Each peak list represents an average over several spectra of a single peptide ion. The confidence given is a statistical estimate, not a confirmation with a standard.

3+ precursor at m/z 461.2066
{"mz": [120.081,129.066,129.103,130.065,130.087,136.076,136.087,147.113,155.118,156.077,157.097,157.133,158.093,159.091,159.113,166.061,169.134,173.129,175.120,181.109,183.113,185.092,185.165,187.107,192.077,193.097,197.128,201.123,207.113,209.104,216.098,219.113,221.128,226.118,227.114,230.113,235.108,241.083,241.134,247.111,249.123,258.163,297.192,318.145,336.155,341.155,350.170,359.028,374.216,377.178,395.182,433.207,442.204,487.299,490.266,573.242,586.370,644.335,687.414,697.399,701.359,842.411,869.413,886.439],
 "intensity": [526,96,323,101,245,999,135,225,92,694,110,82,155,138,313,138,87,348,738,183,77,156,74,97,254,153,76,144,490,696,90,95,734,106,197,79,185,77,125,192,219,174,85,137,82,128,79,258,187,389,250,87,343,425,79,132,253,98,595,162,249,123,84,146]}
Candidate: TFTTQETMTNAH (prob. 99%)
Modifications: none
Elemental formula: C57H88N16O22S
Theoretical neutral mass: 1380.5980 Da
Explained intensity: 26%
Protein's organism: Escherichia coli
Order taken from the database: T1-F2, T4-T7
Labelled peaks: 156.077 y1, 227.114 y2, 341.155 y3, 442.204 y4, 573.242 y5, 249.123 b2, 350.170 b3, 209.104 y2-H2O, 433.207 b4-H2O, 221.128 a2, 120.081 imm(F)

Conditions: The sample was taken from Escherichia coli. The peptide ions were fragmented by HCD.